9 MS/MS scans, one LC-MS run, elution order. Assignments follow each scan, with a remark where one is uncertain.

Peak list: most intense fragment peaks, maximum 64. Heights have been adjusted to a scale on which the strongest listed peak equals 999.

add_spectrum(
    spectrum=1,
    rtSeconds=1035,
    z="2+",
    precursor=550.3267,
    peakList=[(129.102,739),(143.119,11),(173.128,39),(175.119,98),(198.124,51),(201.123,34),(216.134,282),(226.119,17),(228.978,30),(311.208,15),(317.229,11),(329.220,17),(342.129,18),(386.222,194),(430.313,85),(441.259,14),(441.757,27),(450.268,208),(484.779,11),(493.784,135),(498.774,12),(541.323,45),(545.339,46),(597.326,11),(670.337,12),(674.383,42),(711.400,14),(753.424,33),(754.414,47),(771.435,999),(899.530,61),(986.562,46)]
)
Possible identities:
- LSKPEDIK[Methyl]R: 0.90
PTMs: methylation on K8 | Calculated monoisotopic mass: 1098.6397 Da | Error: -0.8 ppm | Share of listed intensity explained: 76%
Ion assignments: a2 = 173.128, y1 = 175.119, SK-H2O internal = 198.124, b2 = 201.123, SK internal = 216.134, b3-H2O = 311.208, y2 = 317.229, b3 = 329.220, PED internal = 342.129, y6(2+) = 386.222, y3 = 430.313, y7-H2O(2+) = 441.259, y7-NH3(2+) = 441.757, y7(2+) = 450.268, y8-H2O(2+) = 484.779, y8(2+) = 493.784, p-H2O(2+) = 541.323, y4 = 545.339, PEDIK[Methyl] internal = 597.326, b6 = 670.337, y5 = 674.383, y6-H2O = 753.424, y6-NH3 = 754.414, y6 = 771.435, y7 = 899.530, y8 = 986.562

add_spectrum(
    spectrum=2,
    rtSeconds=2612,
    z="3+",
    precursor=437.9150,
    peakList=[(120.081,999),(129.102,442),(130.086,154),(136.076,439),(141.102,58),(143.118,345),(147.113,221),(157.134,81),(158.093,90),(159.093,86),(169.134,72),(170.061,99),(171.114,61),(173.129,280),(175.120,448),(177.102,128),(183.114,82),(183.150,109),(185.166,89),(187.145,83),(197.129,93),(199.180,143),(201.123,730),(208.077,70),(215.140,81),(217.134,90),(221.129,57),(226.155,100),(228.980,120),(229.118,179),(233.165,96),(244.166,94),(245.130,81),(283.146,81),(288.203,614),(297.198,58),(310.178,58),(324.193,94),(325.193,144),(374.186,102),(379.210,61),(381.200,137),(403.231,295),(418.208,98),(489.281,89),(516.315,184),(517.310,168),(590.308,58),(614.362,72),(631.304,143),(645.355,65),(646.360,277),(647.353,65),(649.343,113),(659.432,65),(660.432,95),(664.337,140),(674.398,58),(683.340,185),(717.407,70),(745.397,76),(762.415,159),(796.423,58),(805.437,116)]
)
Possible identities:
- FTK[Methyl]YEILDIR: 0.55
- FTKYE[Methyl]ILDIR: 0.25
The peaks do not settle the modification site.
Ion assignments (first sequence): immonium F = 120.081, immonium Y = 136.076, y1-NH3 = 158.093, y1 = 175.120, a2 = 221.129, y2 = 288.203, y3 = 403.231, y4 = 516.315, b5 = 683.340, b6 = 796.423

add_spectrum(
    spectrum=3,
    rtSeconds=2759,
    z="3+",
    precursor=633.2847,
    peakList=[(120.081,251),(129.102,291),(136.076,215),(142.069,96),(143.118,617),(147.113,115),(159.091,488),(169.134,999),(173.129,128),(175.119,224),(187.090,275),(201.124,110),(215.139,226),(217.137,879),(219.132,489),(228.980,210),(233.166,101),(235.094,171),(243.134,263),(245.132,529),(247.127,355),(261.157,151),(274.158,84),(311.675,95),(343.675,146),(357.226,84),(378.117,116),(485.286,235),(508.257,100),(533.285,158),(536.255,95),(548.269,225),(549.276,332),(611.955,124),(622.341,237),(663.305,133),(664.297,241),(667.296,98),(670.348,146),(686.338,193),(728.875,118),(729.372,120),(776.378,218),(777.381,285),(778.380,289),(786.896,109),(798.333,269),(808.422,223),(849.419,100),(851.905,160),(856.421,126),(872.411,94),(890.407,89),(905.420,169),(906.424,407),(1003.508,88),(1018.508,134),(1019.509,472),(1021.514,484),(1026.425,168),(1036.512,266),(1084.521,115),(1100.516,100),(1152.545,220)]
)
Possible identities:
- MMDMK[Methyl]FPMWHQM[Oxidation]VR: 0.30
Ion assignments: immonium F = 120.081, immonium W = 159.091, y1 = 175.119, a2 = 235.094, y5-CH4SO(2+) = 311.675, y5(2+) = 343.675, y3-CH4SO = 357.226, b3 = 378.117, y4 = 549.276, p-CH4SO(3+) = 611.955, y5-CH4SO = 622.341, y5 = 686.338, b6 = 798.333, y6-CH4SO = 808.422, y6 = 872.411, b8 = 1026.425, y8-CH4SO = 1036.512, y8 = 1100.516

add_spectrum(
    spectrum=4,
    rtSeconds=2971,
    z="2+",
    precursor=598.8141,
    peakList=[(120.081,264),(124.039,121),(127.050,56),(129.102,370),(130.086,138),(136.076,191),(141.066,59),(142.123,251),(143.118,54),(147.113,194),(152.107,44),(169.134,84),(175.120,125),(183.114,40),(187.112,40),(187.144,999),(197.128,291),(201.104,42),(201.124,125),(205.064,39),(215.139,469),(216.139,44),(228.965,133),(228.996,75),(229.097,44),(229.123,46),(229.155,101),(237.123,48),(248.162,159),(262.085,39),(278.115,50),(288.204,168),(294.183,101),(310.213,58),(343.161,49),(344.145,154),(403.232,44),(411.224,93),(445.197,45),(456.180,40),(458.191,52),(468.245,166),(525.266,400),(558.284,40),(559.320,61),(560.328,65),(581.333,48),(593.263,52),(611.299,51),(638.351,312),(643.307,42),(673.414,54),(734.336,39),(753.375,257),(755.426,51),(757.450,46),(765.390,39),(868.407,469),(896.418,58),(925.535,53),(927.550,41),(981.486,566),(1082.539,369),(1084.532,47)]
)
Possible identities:
- ITLDDIGGYTK isolated at M+1: 0.99
PTMs: none | Calculated monoisotopic mass: 1194.6132 Da | Share of listed intensity explained: 65%
Ion assignments: y1-H2O = 129.102, y1-NH3 = 130.086, immonium Y = 136.076, y1 = 147.113, a2 = 187.144, b2-H2O = 197.128, b2 = 215.139, y2 = 248.162, GGY internal = 278.115, b3-H2O = 310.213, DIGG internal = 343.161, LDD internal = 344.145, y3 = 411.224, TLDD internal = 445.197, y4 = 468.245, y5 = 525.266, y6 = 638.351, y7 = 753.375, y8 = 868.407, y9 = 981.486, y10 = 1082.539

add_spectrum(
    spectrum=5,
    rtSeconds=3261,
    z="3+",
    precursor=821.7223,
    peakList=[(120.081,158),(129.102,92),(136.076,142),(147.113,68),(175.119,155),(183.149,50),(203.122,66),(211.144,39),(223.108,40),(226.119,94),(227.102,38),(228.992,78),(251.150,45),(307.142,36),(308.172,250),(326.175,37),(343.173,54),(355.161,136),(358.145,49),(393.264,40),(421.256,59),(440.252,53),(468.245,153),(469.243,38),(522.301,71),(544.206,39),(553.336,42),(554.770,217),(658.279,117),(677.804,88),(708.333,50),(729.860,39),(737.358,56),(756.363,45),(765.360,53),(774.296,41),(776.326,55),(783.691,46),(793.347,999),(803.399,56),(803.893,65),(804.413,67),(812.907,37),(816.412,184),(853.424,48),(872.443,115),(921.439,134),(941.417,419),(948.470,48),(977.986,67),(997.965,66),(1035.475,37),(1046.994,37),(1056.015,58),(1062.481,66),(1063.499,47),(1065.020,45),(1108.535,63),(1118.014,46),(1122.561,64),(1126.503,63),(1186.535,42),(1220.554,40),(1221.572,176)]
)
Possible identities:
- LPQEIPVSEDMDERDADIAYR isolated at M+1: 0.90
PTMs: none | Calculated monoisotopic mass: 2461.1431 Da | Share of listed intensity explained: 35%
Ion assignments: immonium Y = 136.076, y1 = 175.119, a2 = 183.149, b2 = 211.144, RDA internal = 343.173, PQE internal = 355.161, a4 = 440.252, b4 = 468.245, y4 = 522.301, y9(2+) = 554.770, y11(2+) = 677.804, y20(3+) = 783.691, y16(2+) = 941.417, y17(2+) = 997.965, y18(2+) = 1062.481, b10 = 1108.535, y19-NH3(2+) = 1118.014, y19(2+) = 1126.503, b11-H2O = 1221.572

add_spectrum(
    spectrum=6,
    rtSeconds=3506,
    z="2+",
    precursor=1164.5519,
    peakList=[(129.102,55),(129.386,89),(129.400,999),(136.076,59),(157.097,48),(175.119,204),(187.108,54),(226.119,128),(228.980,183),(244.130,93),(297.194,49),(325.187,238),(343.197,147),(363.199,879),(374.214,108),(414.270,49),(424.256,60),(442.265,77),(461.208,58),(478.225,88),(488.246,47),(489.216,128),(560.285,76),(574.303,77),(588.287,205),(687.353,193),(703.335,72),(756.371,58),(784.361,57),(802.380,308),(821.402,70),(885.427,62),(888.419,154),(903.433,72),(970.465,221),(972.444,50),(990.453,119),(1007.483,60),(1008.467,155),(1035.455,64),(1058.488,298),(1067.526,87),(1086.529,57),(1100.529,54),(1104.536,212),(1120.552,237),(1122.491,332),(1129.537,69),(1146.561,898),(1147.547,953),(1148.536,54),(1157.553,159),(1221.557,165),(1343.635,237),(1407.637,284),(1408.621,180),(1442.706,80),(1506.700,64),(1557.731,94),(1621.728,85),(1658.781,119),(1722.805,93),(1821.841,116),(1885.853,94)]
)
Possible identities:
- GVSVVYTDVWVSM[Oxidation]GQEAEAQR isolated at M+1: 0.99
PTMs: oxidation on M13 | Calculated monoisotopic mass: 2326.0900 Da | Share of listed intensity explained: 36%
Ion assignments: a2 = 129.102, immonium Y = 136.076, b2 = 157.097, y1 = 175.119, b3-H2O = 226.119, b3 = 244.130, b4-H2O = 325.187, b4 = 343.197, y3 = 374.214, a5 = 414.270, b5-H2O = 424.256, b5 = 442.265, y5 = 574.303, y6 = 703.335, b8 = 821.402, y8 = 888.419, y9 = 1035.455, y10-CH4SO = 1058.488, y10 = 1122.491, y11-CH4SO = 1157.553, y11 = 1221.557, y12-CH4SO = 1343.635, y12 = 1407.637, y13-CH4SO = 1442.706, y13 = 1506.700, y14-CH4SO = 1557.731, y14 = 1621.728, y15-CH4SO = 1658.781, y15 = 1722.805, y16-CH4SO = 1821.841, y16 = 1885.853

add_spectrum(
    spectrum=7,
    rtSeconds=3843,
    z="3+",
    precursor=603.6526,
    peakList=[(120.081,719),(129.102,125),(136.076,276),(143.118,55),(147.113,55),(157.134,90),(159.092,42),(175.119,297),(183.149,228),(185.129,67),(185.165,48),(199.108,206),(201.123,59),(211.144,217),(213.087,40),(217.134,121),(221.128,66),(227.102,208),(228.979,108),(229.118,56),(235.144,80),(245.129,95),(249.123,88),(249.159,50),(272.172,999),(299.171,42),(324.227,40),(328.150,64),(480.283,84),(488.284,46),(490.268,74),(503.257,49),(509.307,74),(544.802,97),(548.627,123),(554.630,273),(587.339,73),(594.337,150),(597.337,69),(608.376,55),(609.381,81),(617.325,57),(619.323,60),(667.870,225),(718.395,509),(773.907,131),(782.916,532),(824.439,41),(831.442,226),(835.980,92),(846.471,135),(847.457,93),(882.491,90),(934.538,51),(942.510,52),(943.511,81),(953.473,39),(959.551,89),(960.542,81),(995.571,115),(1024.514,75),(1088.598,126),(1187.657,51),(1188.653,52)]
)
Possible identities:
- FPETFVEISK[Methyl]ELAER: 0.85
PTMs: methylation on K10 | Calculated monoisotopic mass: 1807.9356 Da | Error: +0.2 ppm | Share of listed intensity explained: 56%
Ion assignments: immonium F = 120.081, LA-CO internal = 157.134, y1 = 175.119, LA internal = 185.129, PE-CO internal = 199.108, IS internal = 201.123, a2 = 217.134, TF-CO internal = 221.128, PE internal = 227.102, VE internal = 229.118, b2 = 245.129, TF internal = 249.123, PET internal = 328.150, y8(2+) = 480.283, y4 = 488.284, y9(2+) = 544.802, y14(3+) = 554.630, y10(2+) = 594.337, y5 = 617.325, y11(2+) = 667.870, y12(2+) = 718.395, y13-H2O(2+) = 773.907, y13(2+) = 782.916, y14(2+) = 831.442, y7 = 846.471, y8 = 959.551, y9 = 1088.598, y10 = 1187.657, y10 iso1 = 1188.653

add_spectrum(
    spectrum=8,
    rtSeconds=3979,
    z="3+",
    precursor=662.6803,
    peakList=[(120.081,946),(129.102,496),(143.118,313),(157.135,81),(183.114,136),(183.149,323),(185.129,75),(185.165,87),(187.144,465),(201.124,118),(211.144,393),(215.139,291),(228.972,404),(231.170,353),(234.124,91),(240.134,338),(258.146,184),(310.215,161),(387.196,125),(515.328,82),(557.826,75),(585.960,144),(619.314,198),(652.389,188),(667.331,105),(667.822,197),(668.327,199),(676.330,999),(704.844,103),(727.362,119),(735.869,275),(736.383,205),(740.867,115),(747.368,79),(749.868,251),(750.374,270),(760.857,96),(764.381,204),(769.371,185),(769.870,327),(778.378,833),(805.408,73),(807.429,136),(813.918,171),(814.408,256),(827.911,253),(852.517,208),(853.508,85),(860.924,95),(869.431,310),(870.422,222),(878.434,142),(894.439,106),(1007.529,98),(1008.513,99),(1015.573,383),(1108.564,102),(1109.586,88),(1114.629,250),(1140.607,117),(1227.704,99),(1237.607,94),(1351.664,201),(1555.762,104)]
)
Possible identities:
- KEEAM[Oxidation]K[Methyl]FLTENFGVTIV: 0.75
- KEE[Methyl]AM[Oxidation]KFLTENFGVTIV: 0.10
The peaks do not settle the modification site.
Ion assignments (first sequence): immonium F = 120.081, VT-H2O internal = 183.114, LT-CO internal = 187.144, VT internal = 201.124, LT internal = 215.139, y2 = 231.170, b2-H2O = 240.134, b2 = 258.146, b10(2+) = 619.314, b11-H2O(2+) = 667.331, b11-NH3(2+) = 667.822, b11-NH3(2+) iso1 = 668.327, b11(2+) = 676.330, b12-H2O(2+) = 740.867, b6 = 747.368, b12(2+) = 749.868, b12(2+) iso1 = 750.374, b13-H2O(2+) = 769.371, b13-NH3(2+) = 769.870, b13(2+) = 778.378, b14(2+) = 827.911, b15-H2O(2+) = 869.431, b15(2+) = 878.434, b7 = 894.439, b8 = 1007.529, b9 = 1108.564, b10 = 1237.607, b11 = 1351.664, b13 = 1555.762

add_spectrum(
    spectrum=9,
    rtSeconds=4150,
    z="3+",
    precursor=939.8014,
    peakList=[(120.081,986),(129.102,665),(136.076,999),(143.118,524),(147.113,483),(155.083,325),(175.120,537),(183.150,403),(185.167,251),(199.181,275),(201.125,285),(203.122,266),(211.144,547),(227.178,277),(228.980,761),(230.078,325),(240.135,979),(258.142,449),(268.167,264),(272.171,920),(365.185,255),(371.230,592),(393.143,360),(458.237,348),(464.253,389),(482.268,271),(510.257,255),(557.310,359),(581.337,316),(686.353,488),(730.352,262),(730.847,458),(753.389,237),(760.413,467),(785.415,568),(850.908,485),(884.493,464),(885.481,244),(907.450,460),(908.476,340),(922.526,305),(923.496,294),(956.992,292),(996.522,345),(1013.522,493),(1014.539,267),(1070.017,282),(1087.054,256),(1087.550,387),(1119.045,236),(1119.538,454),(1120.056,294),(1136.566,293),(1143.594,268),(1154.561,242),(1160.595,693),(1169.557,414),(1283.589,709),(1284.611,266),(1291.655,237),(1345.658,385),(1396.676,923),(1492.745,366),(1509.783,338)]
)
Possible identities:
- VN[Deamidated]GPLVVAEGM[Oxidation]KDAQMFEVVEVGEPR: 0.90
PTMs: deamidation on N2 and oxidation on M11 | Calculated monoisotopic mass: 2816.3725 Da | Error: +3.5 ppm | Share of listed intensity explained: 32%
Ion assignments: immonium F = 120.081, y1 = 175.120, GPL internal = 268.167, y2 = 272.171, y4 = 458.237, b5-H2O = 464.253, b5 = 482.268, y5 = 557.310, b6 = 581.337, y6 = 686.353, y7 = 785.415, y8 = 884.493, y9-NH3 = 996.522, y9 = 1013.522, y20(2+) = 1119.045, y20(2+) iso1 = 1119.538, y10-NH3 = 1143.594, y10 = 1160.595, y11 = 1291.655

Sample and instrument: Sample conditions: organism: Metallosphaera javensis; material: whole cells; treatment: none (host monoculture). Protein cleavage by trypsin. Recorded with HCD fragmentation (instrument: Orbitrap Exploris 480).